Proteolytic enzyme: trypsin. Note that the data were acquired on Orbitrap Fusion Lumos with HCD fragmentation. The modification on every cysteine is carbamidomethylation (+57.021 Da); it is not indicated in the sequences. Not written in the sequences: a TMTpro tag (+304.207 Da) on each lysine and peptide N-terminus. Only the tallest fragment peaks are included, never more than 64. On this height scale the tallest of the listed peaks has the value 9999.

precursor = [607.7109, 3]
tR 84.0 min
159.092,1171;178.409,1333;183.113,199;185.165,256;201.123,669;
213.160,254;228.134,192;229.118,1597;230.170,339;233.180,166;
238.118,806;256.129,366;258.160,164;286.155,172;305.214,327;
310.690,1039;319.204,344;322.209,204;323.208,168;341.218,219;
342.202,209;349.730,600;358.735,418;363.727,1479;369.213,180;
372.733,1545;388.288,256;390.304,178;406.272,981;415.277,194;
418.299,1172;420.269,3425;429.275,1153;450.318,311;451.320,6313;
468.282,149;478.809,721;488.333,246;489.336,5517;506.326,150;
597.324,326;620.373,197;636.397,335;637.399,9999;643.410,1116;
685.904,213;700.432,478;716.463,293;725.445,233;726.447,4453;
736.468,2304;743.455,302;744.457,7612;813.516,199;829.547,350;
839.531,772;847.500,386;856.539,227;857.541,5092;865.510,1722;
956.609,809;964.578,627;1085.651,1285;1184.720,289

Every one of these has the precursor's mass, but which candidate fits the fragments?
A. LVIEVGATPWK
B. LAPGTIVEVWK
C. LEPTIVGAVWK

The answer is B.

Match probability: 0.99
Ions assigned:
- 451.320: y1
- 637.399: y2
- 319.204: y2++
- 736.468: y3
- 865.510: y4
- 964.578: y5
- 418.299: b1
- 489.336: b2
- 643.410: b4
- 744.457: b5
- 857.541: b6
- 956.609: b7
- 1085.651: b8
- 1184.720: b9
- 620.373: y2-NH3
- 310.690: y2-NH3++
- 847.500: y4-H2O
- 726.447: b5-H2O
- 839.531: b6-H2O
- 390.304: a1
- 716.463: a5
- 829.547: a6
- 185.165: IV-CO internal
- 201.123: VE-CO internal
- 213.160: IV internal
- 229.118: VE internal
- 238.118: PGT-H2O internal
- 256.129: PGT internal
- 258.160: VW-CO internal
- 286.155: VW internal
- 342.202: IVE internal
- 369.213: PGTI internal
- 468.282: PGTIV internal
- 597.324: PGTIVE internal
- 159.092: imm. W
- 305.214: cleaved tag